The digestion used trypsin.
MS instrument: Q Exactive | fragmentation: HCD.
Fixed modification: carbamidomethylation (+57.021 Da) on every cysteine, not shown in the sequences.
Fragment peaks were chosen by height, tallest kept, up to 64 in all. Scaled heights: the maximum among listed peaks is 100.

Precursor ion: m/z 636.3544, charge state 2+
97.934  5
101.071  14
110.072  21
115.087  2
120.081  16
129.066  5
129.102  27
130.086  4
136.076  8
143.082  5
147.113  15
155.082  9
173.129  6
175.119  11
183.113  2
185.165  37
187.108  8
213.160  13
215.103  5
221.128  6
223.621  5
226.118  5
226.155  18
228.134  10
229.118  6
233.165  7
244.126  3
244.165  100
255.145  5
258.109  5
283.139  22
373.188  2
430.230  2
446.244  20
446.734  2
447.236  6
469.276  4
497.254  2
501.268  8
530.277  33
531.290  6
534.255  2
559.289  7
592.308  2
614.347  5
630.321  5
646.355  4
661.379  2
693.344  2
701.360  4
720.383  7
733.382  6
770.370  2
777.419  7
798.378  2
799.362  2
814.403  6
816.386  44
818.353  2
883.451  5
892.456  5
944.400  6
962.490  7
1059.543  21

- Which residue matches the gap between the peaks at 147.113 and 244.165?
  For a gap of 97.052, the match is proline (P), with residue mass 97.053.

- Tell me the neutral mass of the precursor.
  A neutral mass of 1270.694 Da follows from (m/z − 1.00728) × 2.

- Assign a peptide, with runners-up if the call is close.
  IVPGQYLAADPK (confidence 99%)

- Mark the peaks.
  y2+	244.165
a2+	185.165
y10++	530.277
y1-H2O+	129.102
internal PGQ	283.139
y10+	1059.543
y2-H2O+	226.155
y1+	147.113
immonium Q	101.071
b2+	213.160
internal PG	155.082
y5+	501.268
immonium Y	136.076
internal PGQYL	559.289
y7+	777.419
y9+	962.490
internal AA	143.082
internal PGQYLA	630.321
internal AAD	258.109
y6+	614.347
y1-NH3+	130.086
y4+	430.230
internal AA-CO	115.087

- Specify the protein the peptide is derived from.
  Splicing factor 3B subunit 3 (NEMVEDRAFT_v1g238290, A7RHF3), residues 115 to 126.